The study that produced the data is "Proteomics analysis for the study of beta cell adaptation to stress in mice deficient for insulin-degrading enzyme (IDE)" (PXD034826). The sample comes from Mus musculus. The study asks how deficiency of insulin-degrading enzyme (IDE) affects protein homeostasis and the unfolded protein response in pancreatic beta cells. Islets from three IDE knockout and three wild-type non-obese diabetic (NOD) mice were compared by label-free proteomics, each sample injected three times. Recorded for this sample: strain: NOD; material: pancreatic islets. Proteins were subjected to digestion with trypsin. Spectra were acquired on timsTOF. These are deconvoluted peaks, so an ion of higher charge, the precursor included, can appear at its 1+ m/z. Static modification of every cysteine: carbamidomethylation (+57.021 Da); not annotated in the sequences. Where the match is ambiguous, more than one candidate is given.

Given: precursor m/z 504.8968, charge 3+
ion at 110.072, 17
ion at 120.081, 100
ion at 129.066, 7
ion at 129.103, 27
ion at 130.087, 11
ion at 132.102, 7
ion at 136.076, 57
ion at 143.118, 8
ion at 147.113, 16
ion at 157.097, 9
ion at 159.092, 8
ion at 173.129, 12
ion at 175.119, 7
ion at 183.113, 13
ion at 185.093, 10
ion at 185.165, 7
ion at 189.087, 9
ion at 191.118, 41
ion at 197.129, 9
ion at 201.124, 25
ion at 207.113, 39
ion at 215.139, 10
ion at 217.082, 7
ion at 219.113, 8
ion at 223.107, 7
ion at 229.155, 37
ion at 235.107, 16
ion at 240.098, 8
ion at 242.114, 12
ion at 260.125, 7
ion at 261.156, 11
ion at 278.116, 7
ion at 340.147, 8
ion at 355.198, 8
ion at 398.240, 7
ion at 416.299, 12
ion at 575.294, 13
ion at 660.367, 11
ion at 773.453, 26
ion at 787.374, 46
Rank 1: AFYSEQPDFSGHK
Conf.: moderate, 80%
Observed mass: 1511.669 Da
Fragment annotation: 110.072 [H immonium], 120.081 [F immonium], 129.103 [y1-18], 130.087 [y1-17], 136.076 [Y immonium], 147.113 [y1], 189.087 [SE-28 internal], 191.118 [a2], 207.113 [FS-28 internal], 217.082 [SE internal], 219.113 [b2], 235.107 [FS internal], 575.294 [y5], 787.374 [y7]